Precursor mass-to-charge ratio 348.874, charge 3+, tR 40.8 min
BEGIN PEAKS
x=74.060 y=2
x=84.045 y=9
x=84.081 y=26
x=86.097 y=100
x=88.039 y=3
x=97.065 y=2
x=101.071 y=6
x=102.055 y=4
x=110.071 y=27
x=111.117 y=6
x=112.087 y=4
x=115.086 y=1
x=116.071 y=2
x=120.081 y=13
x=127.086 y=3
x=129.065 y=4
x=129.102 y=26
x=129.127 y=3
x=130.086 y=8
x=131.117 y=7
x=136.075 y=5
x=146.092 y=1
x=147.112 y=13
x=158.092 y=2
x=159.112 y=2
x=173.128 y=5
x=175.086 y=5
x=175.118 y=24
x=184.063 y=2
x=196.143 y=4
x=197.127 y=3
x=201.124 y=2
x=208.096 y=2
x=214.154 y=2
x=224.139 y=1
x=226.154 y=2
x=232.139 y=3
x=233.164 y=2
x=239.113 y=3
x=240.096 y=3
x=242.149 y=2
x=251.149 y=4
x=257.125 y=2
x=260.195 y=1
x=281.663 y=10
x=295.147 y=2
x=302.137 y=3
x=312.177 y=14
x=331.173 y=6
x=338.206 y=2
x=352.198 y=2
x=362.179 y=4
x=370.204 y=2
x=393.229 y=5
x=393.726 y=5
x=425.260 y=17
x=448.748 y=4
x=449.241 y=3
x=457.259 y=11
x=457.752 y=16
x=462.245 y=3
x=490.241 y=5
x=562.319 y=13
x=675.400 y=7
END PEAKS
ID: LQQLHLHR - 99%
Modified residues: none; Elemental formula: C46H77N17O11; Protein: BMP-2-inducible protein kinase (Bmp2k, Q91Z96); Species: Mus musculus
Assignments: imm. Q-NH3 at 84.05 | imm. L/I at 86.10 | imm. Q at 101.07 | imm. H at 110.07 | imm. R-NH3 at 112.09 | y1-NH3 at 158.09 | y1 at 175.12 | a2 at 214.15 | b2-H2O at 224.14 | b2 at 242.15 | int. LH at 251.15 | int. QQ at 257.13 | y4 2+ at 281.66 | y2-NH3 at 295.15 | y2 at 312.18 | y5 2+ at 338.21 | b3-H2O at 352.20 | b3 at 370.20 | y3 at 425.26 | y7-NH3 2+ at 457.75 | y4 at 562.32 | y5 at 675.40

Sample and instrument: The sample originates from Mus musculus. Sample details: strain: Pkd1 flox/flox; Pax8rtTA; TetOCre; material: primary kidney cell culture; extract: anti-Anks3 immunoprecipitate, 75 kDa gel band. Digestion: trypsin. Spectra were acquired on Q Exactive Plus.